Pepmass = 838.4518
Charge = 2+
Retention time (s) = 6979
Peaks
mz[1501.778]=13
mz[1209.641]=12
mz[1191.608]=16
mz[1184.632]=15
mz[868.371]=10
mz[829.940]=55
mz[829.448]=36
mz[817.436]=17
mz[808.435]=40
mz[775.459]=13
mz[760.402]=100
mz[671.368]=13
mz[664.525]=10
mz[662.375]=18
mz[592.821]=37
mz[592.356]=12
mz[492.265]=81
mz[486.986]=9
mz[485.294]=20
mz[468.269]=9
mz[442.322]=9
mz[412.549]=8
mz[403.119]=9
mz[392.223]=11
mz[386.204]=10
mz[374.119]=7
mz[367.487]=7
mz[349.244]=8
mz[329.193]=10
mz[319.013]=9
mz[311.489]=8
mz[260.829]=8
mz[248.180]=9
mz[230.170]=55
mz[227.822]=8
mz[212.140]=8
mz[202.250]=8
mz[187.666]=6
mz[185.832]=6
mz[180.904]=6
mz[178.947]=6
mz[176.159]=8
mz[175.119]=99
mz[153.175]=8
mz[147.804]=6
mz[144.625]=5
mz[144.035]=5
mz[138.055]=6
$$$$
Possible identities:
  (tmt)-FDGILTEGEGPRR: 98%
Modified residues: a TMT 6/10/11-plex tag on the N-terminus
Chemical formula: C70[13C]4H119N20[15N]O23
Share of listed intensity explained: 55%
Bonds covered: 6 of 12
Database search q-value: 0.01
Residues whose order the peaks leave open: F1-D2, G3-I4, T6-E7, G8-E9, G10-R12
Assigned peaks:
- y1, 175.12
- intact tag, 230.17
- a1, 349.24
- y4-17, 468.27
- y4, 485.29
- b2, 492.27
- y11^2+, 592.82
- b4, 662.38
- y6, 671.37
- b5, 775.46
- p-18^2+, 829.45
- p-17^2+, 829.94
- y11, 1184.63
- b9, 1191.61
- b12, 1501.78

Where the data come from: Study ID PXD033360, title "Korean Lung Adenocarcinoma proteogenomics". The sample was taken from Homo sapiens. Experimental condition: material: lung tissue; clinical group: never-smoker lung adenocarcinoma without EGFR or ALK alteration; extract: tryptic peptides, high-pH reversed-phase fraction, global proteome; fraction: 12. Protease used: trypsin. Mass spectrometer: Q Exactive. Fragmentation method: HCD.